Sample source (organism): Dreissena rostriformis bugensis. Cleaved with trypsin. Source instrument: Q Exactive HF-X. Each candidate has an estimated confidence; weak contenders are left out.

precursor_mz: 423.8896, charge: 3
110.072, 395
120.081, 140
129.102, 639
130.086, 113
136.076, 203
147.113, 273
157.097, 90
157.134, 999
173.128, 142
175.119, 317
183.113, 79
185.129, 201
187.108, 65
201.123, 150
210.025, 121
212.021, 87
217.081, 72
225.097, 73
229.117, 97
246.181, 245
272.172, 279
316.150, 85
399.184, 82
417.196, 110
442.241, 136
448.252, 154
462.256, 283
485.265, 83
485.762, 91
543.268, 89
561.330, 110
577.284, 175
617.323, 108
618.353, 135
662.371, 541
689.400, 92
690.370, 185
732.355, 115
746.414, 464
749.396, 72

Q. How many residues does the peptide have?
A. Residues: 13.

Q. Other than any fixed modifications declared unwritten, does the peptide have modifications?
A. No modifications to list.

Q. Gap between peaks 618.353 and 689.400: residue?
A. A residue mass of 71.037, that of alanine (A), matches the observed gap of 71.047.

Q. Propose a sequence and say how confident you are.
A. ALDSHGAGLSSVR
Confidence: 0.99

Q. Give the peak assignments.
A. {"imm H": 110.072, "a2": 157.134, "internal LS-CO": 173.128, "y1": 175.119, "internal LS-H2O": 183.113, "b2": 185.129, "internal SV": 187.108, "internal LS": 201.123, "internal SH": 225.097, "internal LD": 229.117, "internal LDS": 316.150, "y9(2+)": 442.241, "y4": 448.252, "y10(2+)": 485.762, "y11(2+)": 543.268, "y5": 561.330, "y6": 618.353, "y7": 689.400, "y8": 746.414}

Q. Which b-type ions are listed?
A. b2.